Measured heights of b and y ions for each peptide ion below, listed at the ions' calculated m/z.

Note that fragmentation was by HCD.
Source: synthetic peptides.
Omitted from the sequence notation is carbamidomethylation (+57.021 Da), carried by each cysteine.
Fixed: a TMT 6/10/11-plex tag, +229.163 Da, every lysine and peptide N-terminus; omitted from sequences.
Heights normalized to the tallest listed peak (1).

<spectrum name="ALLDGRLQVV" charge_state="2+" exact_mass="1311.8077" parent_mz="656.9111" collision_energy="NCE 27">
<mass_to_charge>118.086 217.155 301.207 345.213 414.291 428.266 484.808 527.375 548.837 598.372 642.402 671.420 786.447 899.531 1012.615</mass_to_charge>
<I>0.020 0.060 0.150 0.020 0.120 0.070 0.050 0.090 0.150 0.420 0.980 1.000 0.050 0.050 0.080</I>
<ion>"y1" "y2" "b1" "y3" "b2" "b6²⁺" "b7²⁺" "b3" "b8²⁺" "b9²⁺" "b4" "y6" "y7" "y8" "y9"</ion>
</spectrum>

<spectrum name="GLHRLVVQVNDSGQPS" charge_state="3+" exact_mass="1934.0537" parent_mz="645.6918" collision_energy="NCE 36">
<mass_to_charge>106.050 203.103 287.192 347.222 400.276 403.764 453.298 502.832 537.335 566.861 616.395 673.417 730.930 774.446 802.957 866.986 905.588 1004.657 1132.715</mass_to_charge>
<I>0.020 1.000 0.010 0.010 0.020 0.010 0.050 0.080 0.010 0.240 0.110 0.110 0.330 0.090 0.160 0.180 0.010 0.020 0.010</I>
<ion>"y1" "y2" "b1" "b4²⁺" "b2" "b5²⁺" "b6²⁺" "b7²⁺" "b3" "b8²⁺" "b9²⁺" "b10²⁺" "b11²⁺" "b12²⁺" "b13²⁺" "b14²⁺" "b6" "b7" "b8"</ion>
</spectrum>

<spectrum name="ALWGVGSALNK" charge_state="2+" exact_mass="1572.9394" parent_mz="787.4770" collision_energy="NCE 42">
<mass_to_charge>301.207 376.276 414.291 490.319 600.371 603.403 657.392 674.440 756.461 761.472 813.482 818.493 900.514 917.562 971.551 974.583 1084.635 1160.662 1273.747</mass_to_charge>
<I>1.000 0.230 0.680 0.220 0.160 0.100 0.290 0.070 0.080 0.040 0.060 0.140 0.060 0.030 0.050 0.090 0.020 0.040 0.020</I>
<ion>"b1" "y1" "b2" "y2" "b3" "y3" "b4" "y4" "b5" "y5" "b6" "y6" "b7" "y7" "b8" "y8" "b9" "y9" "y10"</ion>
</spectrum>

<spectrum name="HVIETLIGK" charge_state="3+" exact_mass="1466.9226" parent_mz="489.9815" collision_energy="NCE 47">
<mass_to_charge>184.118 233.652 290.194 354.716 367.229 376.276 433.297 466.298 546.381 579.382 659.465 708.424 809.472</mass_to_charge>
<I>0.040 0.040 0.040 0.050 1.000 0.160 0.740 0.750 0.240 0.180 0.030 0.150 0.040</I>
<ion>"b1²⁺" "b2²⁺" "b3²⁺" "b4²⁺" "b1" "y1" "y2" "b2" "y3" "b3" "y4" "b4" "b5"</ion>
</spectrum>

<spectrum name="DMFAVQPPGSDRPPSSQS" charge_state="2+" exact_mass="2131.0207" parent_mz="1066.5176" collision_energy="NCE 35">
<mass_to_charge>345.197 476.238 505.225 602.278 606.286 623.306 694.343 758.379 765.882 793.412 921.470 1013.996 1017.460 1114.512 1211.565 1339.624 1438.692 1509.729 1787.838</mass_to_charge>
<I>0.710 0.360 0.040 0.380 0.040 0.520 1.000 0.300 0.040 0.580 0.740 0.060 0.060 0.180 0.910 0.130 0.130 0.100 0.050</I>
<ion>"b1" "b2" "y5" "y6" "y12²⁺" "b3" "b4" "y7" "b12²⁺" "b5" "b6" "b17²⁺" "y10" "y11" "y12" "y13" "y14" "y15" "y17"</ion>
</spectrum>

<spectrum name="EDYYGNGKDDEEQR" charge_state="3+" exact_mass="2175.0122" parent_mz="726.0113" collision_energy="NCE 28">
<mass_to_charge>303.178 750.872 808.386 937.428</mass_to_charge>
<I>1.000 1.000 1.000 1.000</I>
<ion>"y2" "b9²⁺" "b10²⁺" "b12²⁺"</ion>
</spectrum>

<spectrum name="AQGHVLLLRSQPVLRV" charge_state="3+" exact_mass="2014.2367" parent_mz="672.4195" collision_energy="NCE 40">
<mass_to_charge>118.086 274.187 301.207 312.177 361.711 387.271 418.253 429.266 474.795 486.287 531.337 534.338 583.393 609.388 623.346 647.422 711.451 716.933 722.415 765.459 793.996 798.483 814.994 835.499 858.026 871.536 948.583</mass_to_charge>
<I>0.022 0.022 0.156 1.000 0.689 0.044 0.444 0.067 0.156 0.200 0.044 0.044 0.200 0.089 0.489 0.067 0.067 0.333 0.111 0.111 0.044 0.156 0.222 0.089 0.133 0.156 0.044</I>
<ion>"y1" "y2" "b1" "b4²⁺" "b5²⁺" "y3" "b6²⁺" "b2" "b7²⁺" "b3" "b8²⁺" "y9²⁺" "y5" "b9²⁺" "b4" "y11²⁺" "y6" "b11²⁺" "b5" "b12²⁺" "y14²⁺" "y7" "b13²⁺" "b6" "y15²⁺" "b14²⁺" "b7"</ion>
</spectrum>

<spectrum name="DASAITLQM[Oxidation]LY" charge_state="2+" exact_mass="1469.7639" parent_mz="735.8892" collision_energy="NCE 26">
<mass_to_charge>182.081 295.165 442.201 503.266 570.259 574.303 683.343 687.387 784.391 788.435 901.519 1029.578 1176.613</mass_to_charge>
<I>0.053 0.184 0.237 0.053 0.105 0.263 0.026 1.000 0.079 0.974 0.737 0.763 0.342</I>
<ion>"y1" "y2" "y3" "b3" "y4" "b4" "y5" "b5" "y6" "b6" "b7" "b8" "b9"</ion>
</spectrum>

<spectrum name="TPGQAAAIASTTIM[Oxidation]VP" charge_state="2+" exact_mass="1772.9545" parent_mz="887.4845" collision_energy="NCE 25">
<mass_to_charge>215.139 331.218 362.174 755.425 826.462 939.546 1010.583 1097.615 1198.663 1299.711 1412.795</mass_to_charge>
<I>0.261 0.174 0.652 0.130 0.391 0.957 1.000 0.304 0.391 0.261 0.348</I>
<ion>"y2" "b1" "y3" "b6" "b7" "b8" "b9" "b10" "b11" "b12" "b13"</ion>
</spectrum>